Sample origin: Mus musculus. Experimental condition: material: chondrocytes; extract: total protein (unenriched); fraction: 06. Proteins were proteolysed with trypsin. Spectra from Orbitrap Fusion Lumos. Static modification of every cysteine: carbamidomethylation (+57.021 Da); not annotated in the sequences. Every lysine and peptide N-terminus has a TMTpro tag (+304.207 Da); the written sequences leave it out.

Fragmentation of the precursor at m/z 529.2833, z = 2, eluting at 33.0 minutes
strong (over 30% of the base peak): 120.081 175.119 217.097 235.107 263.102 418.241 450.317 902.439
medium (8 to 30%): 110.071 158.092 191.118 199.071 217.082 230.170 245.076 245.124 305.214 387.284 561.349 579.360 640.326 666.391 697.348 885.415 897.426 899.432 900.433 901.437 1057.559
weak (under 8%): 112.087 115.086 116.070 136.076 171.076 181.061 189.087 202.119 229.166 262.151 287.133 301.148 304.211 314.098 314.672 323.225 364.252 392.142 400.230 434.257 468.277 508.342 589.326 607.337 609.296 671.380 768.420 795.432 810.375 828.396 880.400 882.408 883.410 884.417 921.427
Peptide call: YGDGVSR
Confidence: secure
Alternative assignments: n/a
Theoretical neutral mass: 1056.5525 Da
Matched intensity: 23%
Cleavages seen: 5 of 6
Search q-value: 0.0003
Organism: Mus musculus
Order taken from the database: G2-D3
Assigned peaks: 418.241: y4+ | 175.119: y1+ | 1057.559: prec+ | 697.348: b4+ | 245.124: y2-NH3+ | 158.092: y1-NH3+ | 305.214: intact tag | 640.326: b3+ | 136.076: immonium Y | 400.230: y4-H2O+ | 262.151: y2+ | 468.277: b1+ | 112.087: immonium R-NH3 | 287.133: y6-NH3++